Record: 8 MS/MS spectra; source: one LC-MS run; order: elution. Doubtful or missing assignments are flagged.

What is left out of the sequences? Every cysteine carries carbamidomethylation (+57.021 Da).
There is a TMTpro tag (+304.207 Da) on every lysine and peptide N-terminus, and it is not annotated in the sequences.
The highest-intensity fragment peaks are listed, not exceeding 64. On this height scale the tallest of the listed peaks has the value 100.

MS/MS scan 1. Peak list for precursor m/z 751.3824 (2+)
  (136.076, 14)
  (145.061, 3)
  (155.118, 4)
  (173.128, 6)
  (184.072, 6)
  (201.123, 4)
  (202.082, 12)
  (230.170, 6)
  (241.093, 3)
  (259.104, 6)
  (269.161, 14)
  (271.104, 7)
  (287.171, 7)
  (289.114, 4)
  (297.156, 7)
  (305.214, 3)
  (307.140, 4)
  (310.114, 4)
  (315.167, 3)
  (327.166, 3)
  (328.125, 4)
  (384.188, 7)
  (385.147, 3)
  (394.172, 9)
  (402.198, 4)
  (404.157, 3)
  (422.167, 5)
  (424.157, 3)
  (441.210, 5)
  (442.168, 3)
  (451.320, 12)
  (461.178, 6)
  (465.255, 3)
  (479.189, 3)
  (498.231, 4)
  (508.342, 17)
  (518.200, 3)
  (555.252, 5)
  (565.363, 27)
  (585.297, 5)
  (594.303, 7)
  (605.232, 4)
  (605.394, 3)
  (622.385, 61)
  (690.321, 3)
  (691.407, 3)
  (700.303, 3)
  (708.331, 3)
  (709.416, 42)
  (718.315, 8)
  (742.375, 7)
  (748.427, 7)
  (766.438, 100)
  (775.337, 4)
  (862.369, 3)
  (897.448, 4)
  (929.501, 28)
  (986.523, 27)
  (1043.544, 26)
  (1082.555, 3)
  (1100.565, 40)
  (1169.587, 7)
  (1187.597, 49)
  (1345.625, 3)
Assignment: none found

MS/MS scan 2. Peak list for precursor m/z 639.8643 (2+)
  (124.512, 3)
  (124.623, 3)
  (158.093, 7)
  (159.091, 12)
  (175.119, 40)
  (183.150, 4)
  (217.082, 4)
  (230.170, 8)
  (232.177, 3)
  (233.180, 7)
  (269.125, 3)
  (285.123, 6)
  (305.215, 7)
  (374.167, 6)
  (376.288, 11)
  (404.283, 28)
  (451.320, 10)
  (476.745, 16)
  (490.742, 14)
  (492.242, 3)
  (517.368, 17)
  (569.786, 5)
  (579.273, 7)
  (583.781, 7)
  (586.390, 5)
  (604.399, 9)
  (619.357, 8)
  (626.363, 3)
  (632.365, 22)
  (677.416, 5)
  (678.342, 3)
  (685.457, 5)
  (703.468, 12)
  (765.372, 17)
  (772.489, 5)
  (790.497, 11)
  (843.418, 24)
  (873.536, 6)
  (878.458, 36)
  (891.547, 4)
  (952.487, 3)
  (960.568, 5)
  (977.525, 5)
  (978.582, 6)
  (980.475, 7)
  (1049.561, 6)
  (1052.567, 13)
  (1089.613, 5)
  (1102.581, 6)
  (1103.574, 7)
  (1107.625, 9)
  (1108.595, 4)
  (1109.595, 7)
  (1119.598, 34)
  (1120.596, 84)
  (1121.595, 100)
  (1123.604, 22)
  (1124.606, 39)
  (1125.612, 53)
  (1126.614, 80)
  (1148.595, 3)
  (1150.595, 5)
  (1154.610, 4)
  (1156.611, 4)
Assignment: unidentified

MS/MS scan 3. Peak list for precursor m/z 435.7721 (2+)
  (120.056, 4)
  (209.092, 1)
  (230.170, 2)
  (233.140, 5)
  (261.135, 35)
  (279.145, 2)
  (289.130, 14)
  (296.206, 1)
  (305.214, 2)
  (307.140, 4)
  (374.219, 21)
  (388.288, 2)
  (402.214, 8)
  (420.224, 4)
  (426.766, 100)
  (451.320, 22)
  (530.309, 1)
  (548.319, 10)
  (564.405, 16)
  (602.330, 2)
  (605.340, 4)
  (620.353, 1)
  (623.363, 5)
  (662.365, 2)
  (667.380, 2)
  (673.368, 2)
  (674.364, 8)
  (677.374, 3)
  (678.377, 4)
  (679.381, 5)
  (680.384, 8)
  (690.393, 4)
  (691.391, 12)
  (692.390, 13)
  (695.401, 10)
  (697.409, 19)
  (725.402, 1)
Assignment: not identified

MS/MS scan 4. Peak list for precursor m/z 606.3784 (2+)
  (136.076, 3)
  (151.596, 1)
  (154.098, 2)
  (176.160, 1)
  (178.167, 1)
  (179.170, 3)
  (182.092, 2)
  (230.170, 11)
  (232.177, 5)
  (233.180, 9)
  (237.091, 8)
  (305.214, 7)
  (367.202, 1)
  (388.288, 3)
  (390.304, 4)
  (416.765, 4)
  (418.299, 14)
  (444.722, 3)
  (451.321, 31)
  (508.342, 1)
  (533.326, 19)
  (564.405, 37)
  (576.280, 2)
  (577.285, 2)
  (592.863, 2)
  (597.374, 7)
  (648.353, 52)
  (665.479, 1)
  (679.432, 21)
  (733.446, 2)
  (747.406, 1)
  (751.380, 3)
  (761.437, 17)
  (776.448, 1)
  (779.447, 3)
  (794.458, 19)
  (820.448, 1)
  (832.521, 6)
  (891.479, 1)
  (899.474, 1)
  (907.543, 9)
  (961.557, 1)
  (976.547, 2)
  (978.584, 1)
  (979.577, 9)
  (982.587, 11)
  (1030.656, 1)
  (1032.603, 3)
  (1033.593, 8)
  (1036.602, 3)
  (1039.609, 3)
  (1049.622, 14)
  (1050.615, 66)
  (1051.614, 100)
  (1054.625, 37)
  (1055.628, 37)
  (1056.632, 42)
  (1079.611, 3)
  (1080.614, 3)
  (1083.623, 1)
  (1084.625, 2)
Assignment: no peptide assigned

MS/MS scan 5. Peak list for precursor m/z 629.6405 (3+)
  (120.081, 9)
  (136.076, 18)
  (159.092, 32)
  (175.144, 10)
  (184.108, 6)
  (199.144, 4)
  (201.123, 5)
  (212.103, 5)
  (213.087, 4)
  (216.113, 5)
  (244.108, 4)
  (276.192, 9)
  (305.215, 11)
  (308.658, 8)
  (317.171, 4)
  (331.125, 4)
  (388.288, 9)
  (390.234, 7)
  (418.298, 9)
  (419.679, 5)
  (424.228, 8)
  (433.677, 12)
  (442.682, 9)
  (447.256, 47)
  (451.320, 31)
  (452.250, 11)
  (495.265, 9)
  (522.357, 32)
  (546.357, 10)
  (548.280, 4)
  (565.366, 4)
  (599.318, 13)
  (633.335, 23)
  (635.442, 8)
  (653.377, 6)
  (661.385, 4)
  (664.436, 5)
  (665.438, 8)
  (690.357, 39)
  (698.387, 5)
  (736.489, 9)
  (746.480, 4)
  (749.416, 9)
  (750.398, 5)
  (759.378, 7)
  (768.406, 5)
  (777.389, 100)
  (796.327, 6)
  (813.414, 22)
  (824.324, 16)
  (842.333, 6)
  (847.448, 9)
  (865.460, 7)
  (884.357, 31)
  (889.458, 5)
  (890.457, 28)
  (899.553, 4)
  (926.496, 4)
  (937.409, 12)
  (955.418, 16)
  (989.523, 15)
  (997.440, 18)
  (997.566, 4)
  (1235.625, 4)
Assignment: unassigned

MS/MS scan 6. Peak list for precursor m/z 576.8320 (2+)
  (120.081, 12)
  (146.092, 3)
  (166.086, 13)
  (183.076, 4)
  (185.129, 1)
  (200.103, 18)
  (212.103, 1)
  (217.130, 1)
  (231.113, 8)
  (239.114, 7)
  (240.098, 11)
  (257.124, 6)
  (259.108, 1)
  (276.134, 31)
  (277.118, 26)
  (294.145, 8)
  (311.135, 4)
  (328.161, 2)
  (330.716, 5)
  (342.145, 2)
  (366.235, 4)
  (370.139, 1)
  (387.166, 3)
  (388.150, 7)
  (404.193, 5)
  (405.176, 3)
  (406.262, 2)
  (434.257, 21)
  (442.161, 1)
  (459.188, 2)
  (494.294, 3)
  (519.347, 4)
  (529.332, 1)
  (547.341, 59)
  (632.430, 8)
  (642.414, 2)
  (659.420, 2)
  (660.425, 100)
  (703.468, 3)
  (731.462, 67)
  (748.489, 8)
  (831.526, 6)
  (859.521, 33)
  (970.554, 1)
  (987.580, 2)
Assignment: unidentified

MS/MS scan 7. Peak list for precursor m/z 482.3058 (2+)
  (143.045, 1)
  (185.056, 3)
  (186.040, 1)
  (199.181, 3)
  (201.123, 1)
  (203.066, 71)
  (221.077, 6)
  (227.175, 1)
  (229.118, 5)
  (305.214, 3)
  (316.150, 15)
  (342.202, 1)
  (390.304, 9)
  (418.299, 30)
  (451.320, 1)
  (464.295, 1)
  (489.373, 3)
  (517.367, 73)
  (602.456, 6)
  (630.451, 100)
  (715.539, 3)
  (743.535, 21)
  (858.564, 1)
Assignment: unassigned

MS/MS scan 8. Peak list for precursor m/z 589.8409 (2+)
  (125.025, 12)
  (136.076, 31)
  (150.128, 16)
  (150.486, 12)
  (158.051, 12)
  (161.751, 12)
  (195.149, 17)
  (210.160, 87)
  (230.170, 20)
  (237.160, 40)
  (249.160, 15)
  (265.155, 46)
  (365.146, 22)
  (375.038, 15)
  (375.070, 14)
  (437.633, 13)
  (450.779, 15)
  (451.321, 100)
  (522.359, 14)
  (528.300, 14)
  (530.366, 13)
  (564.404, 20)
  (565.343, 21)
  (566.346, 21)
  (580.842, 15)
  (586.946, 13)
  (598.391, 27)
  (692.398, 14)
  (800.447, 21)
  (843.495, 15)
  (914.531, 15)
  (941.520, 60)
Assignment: no peptide assigned

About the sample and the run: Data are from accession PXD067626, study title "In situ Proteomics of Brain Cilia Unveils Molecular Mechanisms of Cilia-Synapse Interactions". In terms of species, the sample is from Mus musculus. The sample: extract: streptavidin-enriched biotinylated proteins; fraction: fraction 5. Digestion of the proteins employed trypsin. Precursor fragmentation: HCD.